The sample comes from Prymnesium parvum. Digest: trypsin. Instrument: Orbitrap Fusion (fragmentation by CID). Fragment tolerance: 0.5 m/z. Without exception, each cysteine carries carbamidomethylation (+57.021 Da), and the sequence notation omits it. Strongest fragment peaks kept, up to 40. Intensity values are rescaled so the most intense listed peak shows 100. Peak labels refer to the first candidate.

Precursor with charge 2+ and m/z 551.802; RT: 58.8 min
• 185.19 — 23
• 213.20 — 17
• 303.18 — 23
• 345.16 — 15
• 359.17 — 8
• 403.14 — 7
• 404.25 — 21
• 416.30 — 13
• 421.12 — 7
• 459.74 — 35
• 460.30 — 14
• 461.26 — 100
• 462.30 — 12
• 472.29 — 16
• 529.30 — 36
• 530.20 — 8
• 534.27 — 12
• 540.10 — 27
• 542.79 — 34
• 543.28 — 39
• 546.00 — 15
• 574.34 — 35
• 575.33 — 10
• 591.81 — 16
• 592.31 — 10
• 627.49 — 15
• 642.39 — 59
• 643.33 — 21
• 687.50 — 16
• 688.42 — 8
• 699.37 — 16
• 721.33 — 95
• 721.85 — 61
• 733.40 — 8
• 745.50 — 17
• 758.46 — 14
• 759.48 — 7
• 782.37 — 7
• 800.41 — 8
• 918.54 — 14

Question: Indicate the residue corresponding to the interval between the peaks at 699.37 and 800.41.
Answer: Gap of 101.04 observed, consistent with residue mass 101.05 for threonine (T).

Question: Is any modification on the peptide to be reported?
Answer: No, none to report.

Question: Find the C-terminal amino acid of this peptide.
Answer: R = arginine.

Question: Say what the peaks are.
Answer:
m/z 303.18: y3
m/z 404.25: y4
m/z 461.26: y5
m/z 574.34: y6
m/z 687.50: y7
m/z 758.46: y8
m/z 918.54: y9
m/z 459.74: y9(2+)
m/z 185.19: b2
m/z 345.16: b3
m/z 416.30: b4
m/z 529.30: b5
m/z 642.39: b6
m/z 699.37: b7
m/z 800.41: b8
m/z 782.37: b8-18
m/z 543.28: precursor-18(2+)
m/z 462.30: y5 M+1
m/z 530.20: b5 M+1
m/z 575.33: y6 M+1
m/z 643.33: b6 M+1
m/z 688.42: y7 M+1
m/z 759.48: y8 M+1

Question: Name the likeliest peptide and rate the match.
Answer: IACALLGTGAR
Confidence: very high, 99%